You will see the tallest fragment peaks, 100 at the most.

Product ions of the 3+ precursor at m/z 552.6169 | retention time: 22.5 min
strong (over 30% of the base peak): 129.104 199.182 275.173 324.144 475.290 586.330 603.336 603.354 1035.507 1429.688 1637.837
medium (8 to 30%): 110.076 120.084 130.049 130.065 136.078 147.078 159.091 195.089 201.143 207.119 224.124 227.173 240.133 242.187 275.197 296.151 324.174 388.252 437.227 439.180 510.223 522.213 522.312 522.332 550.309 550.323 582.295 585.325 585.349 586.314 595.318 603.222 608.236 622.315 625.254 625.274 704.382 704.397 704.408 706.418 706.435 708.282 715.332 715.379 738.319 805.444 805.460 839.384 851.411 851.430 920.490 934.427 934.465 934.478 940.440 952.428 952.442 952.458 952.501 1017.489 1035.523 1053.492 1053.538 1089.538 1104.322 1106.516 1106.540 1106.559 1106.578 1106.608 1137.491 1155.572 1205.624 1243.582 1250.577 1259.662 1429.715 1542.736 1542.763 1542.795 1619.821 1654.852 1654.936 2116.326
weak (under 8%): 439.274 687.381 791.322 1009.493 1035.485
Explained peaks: y1 +Q (147.078); y2 +K (275.173); y3 +L (388.252); y4 +S (475.290); y5 +Q (603.354); y6 +T (704.397); y7 +T (805.444); y9 +WD (1106.540); y10 +H (1243.582); y10(2+) (622.315); y11 +W (1429.688); y12 +L (1542.763); b2 +LL (227.173); b4 +WH (550.309); b6 +WD (851.411); b7 +T (952.458); y1-NH3 (130.049); y5-H2O (585.325); y5-NH3 (586.314); y9-NH3 (1089.538); b7-H2O (934.465); b8-H2O (1035.507); b9-H2O(2+) (582.295); b10-H2O (1250.577); a2 (199.182); internal-LWH (437.227); internal-WHW (510.223); internal-WHWD (625.254); imm(W) (159.091)
Possible identities:
1. LLWHWDTTQSLKQ 0.99
Molecular formula: C77H114N20O21 | Theoretical neutral mass: 1654.8467 Da | Intensity explained: 39% | Bond coverage: 11 of 12 | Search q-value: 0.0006 | Species: Homo sapiens | Order taken from the database: W5-D6

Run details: Taxonomy: Homo sapiens. Experimental condition: run type: fraction series; strain: IHW09090; material: HLA-homozygous B lymphoblastoid cells; medium: RPMI with 15% fetal bovine serum and sodium pyruvate; extract: HLA-DQ-bound peptides (SPVL3 antibody affinity eluate); fraction: RP-HPLC fraction 23. Was there a digestion step? No, the peptides were measured without protease treatment. Source instrument: TripleTOF 5600.